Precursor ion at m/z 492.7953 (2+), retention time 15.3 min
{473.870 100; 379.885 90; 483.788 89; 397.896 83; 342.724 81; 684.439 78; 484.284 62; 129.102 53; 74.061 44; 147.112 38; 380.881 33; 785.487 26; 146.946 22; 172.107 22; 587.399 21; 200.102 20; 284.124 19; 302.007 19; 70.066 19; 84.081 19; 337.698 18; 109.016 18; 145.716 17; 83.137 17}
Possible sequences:
1. QATPGGVVKK 90%
Modified residues: none
Calculated monoisotopic mass: 983.5764 Da
Backbone bonds with an ion: 3 of 9
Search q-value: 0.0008
Species: Bacillus atrophaeus
Matched peaks:
m/z 70.066: imm(P)
m/z 74.061: imm(T)
m/z 84.081: imm(K-NH3)
m/z 129.102: y1-H2O
m/z 147.112: y1
m/z 172.107: a2
m/z 200.102: b2
m/z 284.124: b3-NH3
m/z 342.724: y7++
m/z 483.788: p-H2O++
m/z 484.284: p-NH3++
m/z 684.439: y7
m/z 785.487: y8

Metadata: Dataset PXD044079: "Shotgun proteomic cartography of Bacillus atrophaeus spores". This one is from Bacillus atrophaeus ATCC 9372. Sample details: strain: ATCC 9372; material: spores; extract: SDS-PAGE single band, trypsin digest. The enzyme used for digestion was trypsin. Instrument for these spectra: Q Exactive HF.